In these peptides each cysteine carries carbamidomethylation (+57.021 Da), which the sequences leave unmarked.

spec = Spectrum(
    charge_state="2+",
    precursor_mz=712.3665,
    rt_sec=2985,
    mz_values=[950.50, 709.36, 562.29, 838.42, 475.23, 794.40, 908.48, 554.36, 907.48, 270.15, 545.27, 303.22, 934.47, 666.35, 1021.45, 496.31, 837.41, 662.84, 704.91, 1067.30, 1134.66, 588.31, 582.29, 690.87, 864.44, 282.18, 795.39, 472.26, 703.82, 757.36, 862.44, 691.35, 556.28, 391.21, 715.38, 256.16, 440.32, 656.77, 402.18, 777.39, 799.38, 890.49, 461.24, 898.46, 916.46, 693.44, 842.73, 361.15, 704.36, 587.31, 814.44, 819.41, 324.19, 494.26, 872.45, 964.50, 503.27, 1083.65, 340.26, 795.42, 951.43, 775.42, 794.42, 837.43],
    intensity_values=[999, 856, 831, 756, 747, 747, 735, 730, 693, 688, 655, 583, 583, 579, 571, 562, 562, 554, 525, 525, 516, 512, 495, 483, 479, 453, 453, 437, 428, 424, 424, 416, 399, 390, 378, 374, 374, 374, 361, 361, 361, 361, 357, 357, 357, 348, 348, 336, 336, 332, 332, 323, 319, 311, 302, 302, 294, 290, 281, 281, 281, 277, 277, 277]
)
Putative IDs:
1. SCLLLQFTDK(carb)R (90%)
Modified residues: carbamylation on K10; Calculated mass: 1422.7289 Da; Error: -7.4 ppm; Explained intensity: 21%; Precursor neutral mass: 1422.718 Da
Fragment assignments:
- 361.15: b3
- 545.27: y4-NH3
- 562.29: y4
- 587.31: b5
- 691.35: y5-H2O
- 709.36: y5
- 715.38: b6
- 819.41: y6-H2O
- 837.41: y6
- 862.44: b7
- 950.50: y7

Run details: Sample details: organism: Macaca fascicularis; material: sperm. Proteins were digested with trypsin. Measurements were performed with timsTOF Pro as the instrument.